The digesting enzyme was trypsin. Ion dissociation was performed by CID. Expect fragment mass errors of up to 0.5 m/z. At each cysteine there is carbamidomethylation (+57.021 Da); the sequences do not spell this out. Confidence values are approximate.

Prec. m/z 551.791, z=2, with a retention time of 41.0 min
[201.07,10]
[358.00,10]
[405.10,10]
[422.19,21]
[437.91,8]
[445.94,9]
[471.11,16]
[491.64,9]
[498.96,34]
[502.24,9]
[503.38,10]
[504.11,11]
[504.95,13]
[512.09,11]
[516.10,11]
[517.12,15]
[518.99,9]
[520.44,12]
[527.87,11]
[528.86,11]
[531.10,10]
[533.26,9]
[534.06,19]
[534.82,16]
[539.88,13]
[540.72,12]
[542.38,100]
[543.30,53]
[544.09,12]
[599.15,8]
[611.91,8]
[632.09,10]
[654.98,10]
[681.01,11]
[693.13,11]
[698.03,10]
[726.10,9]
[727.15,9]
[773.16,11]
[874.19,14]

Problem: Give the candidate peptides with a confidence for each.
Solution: DIELQVTER
Certainty: 95%

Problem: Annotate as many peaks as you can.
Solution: y3 (405.10), y4 (504.11), y5 (632.09), y7 (874.19), b3 (358.00), b4 (471.11), b5 (599.15), a2 (201.07), prec-H2O++ (542.38)

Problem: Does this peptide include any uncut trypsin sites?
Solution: No, none.